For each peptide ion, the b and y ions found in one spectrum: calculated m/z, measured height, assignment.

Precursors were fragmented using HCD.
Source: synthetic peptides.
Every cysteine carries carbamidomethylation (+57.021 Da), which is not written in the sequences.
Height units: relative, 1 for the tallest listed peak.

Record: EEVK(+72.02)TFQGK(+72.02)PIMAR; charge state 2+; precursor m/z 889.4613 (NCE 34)
• 175.119 [0.32] y(1)
• 246.156 [0.10] y(2)
• 259.092 [0.29] b(2)
• 358.161 [0.05] b(3)
• 377.197 [0.16] y(3)
• 558.277 [0.07] b(4)
• 587.333 [0.79] y(5)
• 787.449 [0.13] y(6)
• 844.471 [0.70] y(7)
• 972.530 [0.46] y(8)
• 1119.598 [0.69] y(9)
• 1220.646 [1.00] y(10)
• 1420.762 [0.26] y(11)

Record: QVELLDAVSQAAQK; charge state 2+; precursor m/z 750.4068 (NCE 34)
• 147.113 [0.47] y(1)
• 228.134 [1.00] b(2)
• 275.171 [0.54] y(2)
• 346.208 [0.82] y(3)
• 357.177 [0.98] b(3)
• 417.246 [0.80] y(4)
• 470.261 [0.30] b(4)
• 583.345 [0.15] b(5)
• 698.372 [0.10] b(6)

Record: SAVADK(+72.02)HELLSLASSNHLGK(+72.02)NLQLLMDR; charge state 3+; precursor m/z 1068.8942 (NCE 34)
• 159.076 [0.16] b(2)
• 175.119 [0.44] y(1)
• 258.145 [0.27] b(3)
• 290.146 [0.06] y(2)
• 329.182 [0.08] b(4)
• 421.186 [0.14] y(3)
• 444.209 [0.08] b(5)
• 534.270 [0.18] y(4)
• 644.325 [0.08] b(6)
• 647.354 [0.13] y(5)
• 755.414 [0.13] y(12)²⁺
• 775.413 [0.14] y(6)
• 781.384 [0.18] b(7)
• 812.435 [0.03] y(13)²⁺
• 855.951 [0.03] y(14)²⁺
• 888.497 [0.12] y(7)
• 899.467 [0.08] y(15)²⁺
• 910.427 [0.29] b(8)
• 916.961 [0.09] b(17)²⁺
• 934.986 [0.07] y(16)²⁺
• 973.503 [0.06] b(18)²⁺
• 991.528 [0.06] y(17)²⁺
• 1002.013 [0.04] b(19)²⁺
• 1002.540 [0.29] y(8)
• 1023.511 [0.24] b(9)
• 1035.044 [0.15] y(18)²⁺
• 1091.586 [0.08] y(19)²⁺
• 1136.595 [0.20] b(10)
• 1148.128 [0.16] y(20)²⁺
• 1202.656 [0.13] y(9)
• 1212.649 [0.16] y(21)²⁺
• 1223.627 [0.07] b(11)
• 1259.678 [1.00] y(10)
• 1279.664 [0.04] b(23)²⁺
• 1281.179 [0.21] y(22)²⁺
• 1336.711 [0.07] b(12)
• 1372.762 [0.43] y(11)
• 1381.237 [0.07] y(23)²⁺
• 1407.748 [0.12] b(13)
• 1438.750 [0.08] y(24)²⁺
• 1474.269 [0.06] y(25)²⁺
• 1509.821 [0.12] y(12)
• 1623.864 [0.04] y(13)
• 1695.855 [0.08] b(16)
• 1710.896 [0.04] y(14)
• 1797.928 [0.08] y(15)
• 1868.965 [0.06] y(16)

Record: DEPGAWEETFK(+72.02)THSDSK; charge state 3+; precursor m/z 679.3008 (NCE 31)
• 147.113 [0.25] y(1)
• 175.090 [0.01] y(3)²⁺
• 234.145 [1.00] y(2)
• 245.077 [0.60] b(2)
• 287.135 [0.05] y(5)²⁺
• 337.659 [0.04] y(6)²⁺
• 342.130 [0.07] b(3)
• 349.172 [0.14] y(3)
• 399.151 [0.09] b(4)
• 436.204 [0.25] y(4)
• 437.717 [0.10] y(7)²⁺
• 470.188 [0.14] b(5)
• 511.251 [0.19] y(8)²⁺
• 561.775 [0.04] y(9)²⁺
• 573.263 [0.51] y(5)
• 626.296 [0.13] y(10)²⁺
• 674.310 [0.32] y(6)
• 690.818 [0.19] y(11)²⁺
• 732.320 [0.03] b(12)²⁺
• 783.857 [0.16] y(12)²⁺
• 819.376 [0.20] y(13)²⁺
• 847.886 [0.22] y(14)²⁺
• 874.427 [0.28] y(7)
• 896.413 [0.51] y(15)²⁺
• 1021.495 [0.20] y(8)
• 1122.543 [0.21] y(9)
• 1251.585 [0.27] y(10)
• 1362.585 [0.02] b(11)
• 1380.628 [0.09] y(11)
• 1463.633 [0.01] b(12)
• 1566.707 [0.04] y(12)
• 1694.766 [0.04] y(14)

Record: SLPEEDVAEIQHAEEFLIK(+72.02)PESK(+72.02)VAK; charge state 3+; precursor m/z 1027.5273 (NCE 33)
• 147.113 [0.04] y(1)
• 201.123 [0.07] b(2)
• 218.150 [0.06] y(2)
• 298.176 [0.03] b(3)
• 317.218 [0.05] y(3)
• 415.735 [0.05] y(7)²⁺
• 427.219 [0.03] b(4)
• 515.793 [0.08] y(8)²⁺
• 517.334 [0.05] y(4)
• 572.335 [0.01] y(9)²⁺
• 604.366 [0.11] y(5)
• 733.409 [0.04] y(6)
• 830.462 [1.00] y(7)
• 831.453 [0.39] y(13)²⁺
• 839.384 [0.02] b(15)²⁺
• 912.918 [0.02] b(16)²⁺
• 935.501 [0.03] y(15)²⁺
• 1030.578 [0.43] y(8)
• 1120.594 [0.01] y(18)²⁺
• 1143.662 [0.19] y(9)
• 1156.113 [0.04] y(19)²⁺
• 1205.647 [0.01] y(20)²⁺
• 1211.579 [0.02] b(11)
• 1256.746 [0.07] y(10)
• 1263.160 [0.02] y(21)²⁺
• 1327.682 [0.02] y(22)²⁺
• 1382.682 [0.01] b(23)²⁺
• 1392.203 [0.02] y(23)²⁺
• 1403.814 [0.04] y(11)
• 1440.729 [0.01] y(24)²⁺
• 1532.857 [0.03] y(12)
• 1661.900 [0.03] y(13)
• 1677.760 [0.01] b(15)
• 1732.937 [0.03] y(14)
• 1824.829 [0.01] b(16)
• 1869.996 [0.01] y(15)
• 1937.913 [0.01] b(17)

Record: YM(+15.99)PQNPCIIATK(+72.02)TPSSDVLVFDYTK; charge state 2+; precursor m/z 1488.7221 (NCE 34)
• 147.113 [0.10] y(1)
• 248.160 [0.14] y(2)
• 311.106 [0.28] b(2)
• 411.224 [0.23] y(3)
• 526.251 [0.36] y(4)
• 650.260 [0.18] b(5)
• 673.319 [0.62] y(5)
• 772.388 [0.35] y(6)
• 885.472 [0.32] y(7)
• 984.540 [0.14] y(8)
• 1099.567 [0.10] y(9)
• 1370.684 [1.00] y(12)
• 1471.731 [0.84] y(13)
• 1671.848 [0.15] y(14)
• 1772.895 [0.16] y(15)
• 1843.932 [0.20] y(16)

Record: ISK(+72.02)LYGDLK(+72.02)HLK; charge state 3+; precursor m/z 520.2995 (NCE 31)
• 147.113 [1.00] y(1)
• 201.123 [0.20] b(2)
• 260.197 [0.37] y(2)
• 355.732 [0.14] y(5)²⁺
• 397.256 [0.21] y(3)
• 401.239 [0.17] b(3)
• 413.245 [0.07] y(6)²⁺
• 514.324 [0.03] b(4)
• 523.287 [0.09] y(8)²⁺
• 579.830 [0.02] y(9)²⁺
• 597.372 [0.14] y(4)
• 650.351 [0.04] b(10)²⁺
• 679.888 [0.12] y(10)²⁺
• 710.456 [0.10] y(5)
• 723.404 [0.08] y(11)²⁺
• 734.408 [0.03] b(6)
• 825.483 [0.02] y(6)
• 882.504 [0.16] y(7)
• 1045.568 [0.30] y(8)
• 1158.652 [0.07] y(9)

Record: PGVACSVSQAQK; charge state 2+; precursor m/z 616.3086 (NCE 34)
• 147.113 [0.21] y(1)
• 155.081 [1.00] b(2)
• 254.150 [0.70] b(3)
• 275.171 [0.11] y(2)
• 325.187 [0.27] b(4)
• 346.208 [0.23] y(3)
• 454.219 [0.04] y(8)²⁺
• 474.267 [0.08] y(4)
• 485.218 [0.12] b(5)
• 489.737 [0.02] y(9)²⁺
• 539.271 [0.01] y(10)²⁺
• 561.299 [0.43] y(5)
• 572.250 [0.09] b(6)
• 660.367 [0.15] y(6)
• 671.318 [0.12] b(7)
• 747.400 [0.43] y(7)
• 758.350 [0.23] b(8)
• 886.409 [0.10] b(9)
• 907.430 [0.60] y(8)
• 957.446 [0.08] b(10)
• 978.467 [0.85] y(9)
• 1077.536 [0.15] y(10)
• 1085.504 [0.05] b(11)
• 1134.557 [0.43] y(11)

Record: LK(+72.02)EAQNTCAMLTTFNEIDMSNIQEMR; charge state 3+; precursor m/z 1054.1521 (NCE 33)
• 175.119 [0.93] y(1)
• 306.159 [0.33] y(2)
• 314.207 [0.65] b(2)
• 435.202 [0.29] y(3)
• 443.250 [0.37] b(3)
• 514.287 [0.15] b(4)
• 563.261 [0.40] y(4)
• 642.346 [0.12] b(5)
• 790.388 [0.27] y(6)
• 877.420 [0.53] y(7)
• 1008.460 [0.58] y(8)
• 1072.495 [0.16] y(18)²⁺
• 1076.998 [0.15] b(18)²⁺
• 1123.487 [1.00] y(9)
• 1236.571 [0.80] y(10)
• 1365.614 [0.27] y(11)
• 1479.657 [0.47] y(12)
• 1626.725 [0.16] y(13)

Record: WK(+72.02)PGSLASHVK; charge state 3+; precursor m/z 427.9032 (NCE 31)
• 147.113 [0.46] y(1)
• 192.124 [0.04] y(3)²⁺
• 235.640 [0.07] y(4)²⁺
• 246.181 [0.13] y(2)
• 271.158 [0.19] y(5)²⁺
• 327.700 [0.06] y(6)²⁺
• 383.240 [0.17] y(3)
• 387.203 [0.87] b(2)
• 448.253 [0.57] y(9)²⁺
• 470.272 [0.54] y(4)
• 518.764 [0.01] b(9)²⁺
• 541.277 [0.12] b(4)
• 541.309 [1.00] y(5)
• 548.311 [0.07] y(10)²⁺
• 568.298 [0.01] b(10)²⁺
• 628.309 [0.26] b(5)
• 654.393 [0.10] y(6)
• 741.393 [0.11] b(6)
• 741.425 [0.14] y(7)
• 798.447 [0.17] y(8)
• 812.430 [0.02] b(7)
• 895.500 [0.03] y(9)

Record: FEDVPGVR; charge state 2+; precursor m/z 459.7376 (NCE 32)
• 175.119 [0.39] y(1)
• 214.634 [0.06] y(4)²⁺
• 264.169 [0.01] y(5)²⁺
• 274.187 [0.01] y(2)
• 277.118 [0.34] b(2)
• 331.209 [0.05] y(3)
• 392.145 [0.50] b(3)
• 428.262 [1.00] y(4)
• 491.214 [0.01] b(4)
• 527.330 [0.47] y(5)
• 642.357 [0.86] y(6)
• 744.356 [0.01] b(7)
• 771.400 [0.25] y(7)

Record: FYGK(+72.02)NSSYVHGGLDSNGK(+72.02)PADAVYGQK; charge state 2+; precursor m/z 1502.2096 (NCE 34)
• 147.113 [0.13] y(1)
• 332.193 [0.39] y(3)
• 495.256 [0.83] y(4)
• 594.325 [0.30] y(5)
• 665.362 [0.44] y(6)
• 780.389 [0.19] y(7)
• 948.479 [1.00] y(9)
• 1255.574 [0.16] b(10)